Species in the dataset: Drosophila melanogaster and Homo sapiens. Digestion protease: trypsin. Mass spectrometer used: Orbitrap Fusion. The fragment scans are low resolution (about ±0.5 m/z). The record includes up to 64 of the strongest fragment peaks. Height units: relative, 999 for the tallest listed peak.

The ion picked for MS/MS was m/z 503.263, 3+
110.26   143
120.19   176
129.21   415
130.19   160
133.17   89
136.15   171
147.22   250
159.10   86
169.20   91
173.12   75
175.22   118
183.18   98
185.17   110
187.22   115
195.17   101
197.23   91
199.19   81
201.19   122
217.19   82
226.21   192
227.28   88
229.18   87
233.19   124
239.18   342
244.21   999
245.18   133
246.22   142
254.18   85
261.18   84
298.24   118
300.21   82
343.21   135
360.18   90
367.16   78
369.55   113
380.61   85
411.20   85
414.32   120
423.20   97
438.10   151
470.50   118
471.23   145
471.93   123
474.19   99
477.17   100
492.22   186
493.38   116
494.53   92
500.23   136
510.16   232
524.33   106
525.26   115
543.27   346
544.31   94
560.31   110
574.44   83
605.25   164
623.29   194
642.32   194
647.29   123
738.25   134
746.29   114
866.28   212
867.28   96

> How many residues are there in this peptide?
A total of 14 residues.

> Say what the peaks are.
147.22 [y1] | 244.21 [y2] | 343.21 [y3] | 414.32 [y4] | 543.27 [y5] | 642.32 [y6] | 239.18 [b2] | 120.19 [b2++] | 423.20 [b4] | 510.16 [b5] | 623.29 [b6] | 738.25 [b7] | 369.55 [b7++] | 866.28 [b8] | 129.21 [y1-H2O] | 525.26 [y5-H2O] | 492.22 [b5-H2O] | 605.25 [b6-H2O] | 544.31 [y5 isotope] | 867.28 [b8 isotope]

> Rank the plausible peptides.
THPSSIDQVEAVPK
Confidence: almost certain

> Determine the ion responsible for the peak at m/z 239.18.
It is b2 at m/z 239.18: the first 2 residues (TH), charge 1+.

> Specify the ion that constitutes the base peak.
At m/z 244.21: y2, corresponding to the last 2 residues (PK), charge 1+.

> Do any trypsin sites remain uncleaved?
No missed sites.

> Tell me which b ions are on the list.
b2, b4, b5, b6, b7 and b8.